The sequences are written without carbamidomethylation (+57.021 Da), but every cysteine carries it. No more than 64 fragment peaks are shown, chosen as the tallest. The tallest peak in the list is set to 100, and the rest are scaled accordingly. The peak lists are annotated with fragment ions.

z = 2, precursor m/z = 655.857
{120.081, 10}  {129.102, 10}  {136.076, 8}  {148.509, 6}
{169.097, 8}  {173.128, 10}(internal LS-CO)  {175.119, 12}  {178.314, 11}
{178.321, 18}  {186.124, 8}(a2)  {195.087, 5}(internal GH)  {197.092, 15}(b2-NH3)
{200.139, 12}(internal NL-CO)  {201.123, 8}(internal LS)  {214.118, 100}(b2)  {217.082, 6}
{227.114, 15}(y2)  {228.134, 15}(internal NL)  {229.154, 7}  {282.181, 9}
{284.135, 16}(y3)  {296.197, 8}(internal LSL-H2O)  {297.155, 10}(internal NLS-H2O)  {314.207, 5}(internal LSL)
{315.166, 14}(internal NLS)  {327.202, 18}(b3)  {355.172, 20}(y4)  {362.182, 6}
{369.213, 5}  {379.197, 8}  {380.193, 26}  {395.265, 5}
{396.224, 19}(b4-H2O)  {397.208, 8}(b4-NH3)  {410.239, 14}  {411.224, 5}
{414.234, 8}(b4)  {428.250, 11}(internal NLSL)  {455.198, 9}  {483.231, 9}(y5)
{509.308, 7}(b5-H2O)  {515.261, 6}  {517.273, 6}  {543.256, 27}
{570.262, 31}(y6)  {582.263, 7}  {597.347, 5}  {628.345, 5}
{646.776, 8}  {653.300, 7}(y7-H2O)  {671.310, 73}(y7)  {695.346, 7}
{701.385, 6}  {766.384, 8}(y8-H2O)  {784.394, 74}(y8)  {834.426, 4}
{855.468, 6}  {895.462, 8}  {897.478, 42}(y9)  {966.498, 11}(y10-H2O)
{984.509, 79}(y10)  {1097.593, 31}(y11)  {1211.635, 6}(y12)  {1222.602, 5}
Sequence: VNLSLLTSQAGHA
ID confidence: 0.99
Modifications: none; Cleavages seen: 11 of 12; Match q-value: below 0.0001; Neutral mass: 1309.699 Da; Order taken from the database: H12-A13

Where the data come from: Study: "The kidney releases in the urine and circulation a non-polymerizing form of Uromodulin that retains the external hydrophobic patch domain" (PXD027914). Sample conditions: organism: Homo sapiens; method: Orbitrap Fusion Lumos, trypsin digest, EThcD. Proteolysis: trypsin. Fragmented using HCD.